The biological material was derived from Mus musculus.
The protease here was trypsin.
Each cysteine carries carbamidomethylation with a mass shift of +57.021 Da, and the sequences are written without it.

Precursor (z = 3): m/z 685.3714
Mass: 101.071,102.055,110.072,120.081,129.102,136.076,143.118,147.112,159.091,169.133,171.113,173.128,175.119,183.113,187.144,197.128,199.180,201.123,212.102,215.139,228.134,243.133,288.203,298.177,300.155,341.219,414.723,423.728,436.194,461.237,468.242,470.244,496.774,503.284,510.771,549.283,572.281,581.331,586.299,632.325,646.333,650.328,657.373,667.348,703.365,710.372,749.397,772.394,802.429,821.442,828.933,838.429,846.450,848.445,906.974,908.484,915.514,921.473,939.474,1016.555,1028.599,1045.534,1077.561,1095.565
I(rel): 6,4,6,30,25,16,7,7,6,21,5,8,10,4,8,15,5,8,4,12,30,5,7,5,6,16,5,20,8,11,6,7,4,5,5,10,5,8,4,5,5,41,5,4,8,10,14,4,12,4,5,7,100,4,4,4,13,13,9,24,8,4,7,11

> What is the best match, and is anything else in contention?
(pyro)-QLKDIEQTVGLPVTLTCR [confident, 99%]

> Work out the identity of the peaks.
101.07,immonium Q
102.06,immonium E
143.12,internal GL-CO
171.11,internal GL
173.13,internal TV-CO
175.12,y1
183.11,internal TV-H2O
187.14,internal TL-CO
197.13,a2
201.12,internal TV
215.14,internal TL
243.13,internal IE
298.18,internal PVT
414.72,y7-H2O++
423.73,y7++
436.19,y3
461.24,b8-H2O++
468.24,b4
470.24,b8++
510.77,b9-H2O++
549.28,y4
581.33,b5
632.33,y5-H2O
650.33,y5
710.37,b6
749.40,y6
838.43,b7
846.45,y7
906.97,y16-NH3++
921.47,b8-H2O
939.47,b8
1016.56,y9
1077.56,b10-H2O
1095.57,b10

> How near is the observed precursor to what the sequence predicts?
The m/z should be 685.3699 in theory, so the error is +2.2 ppm.

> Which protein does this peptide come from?
Titin (Ttn, A2ASS6), residues 7068 to 7085.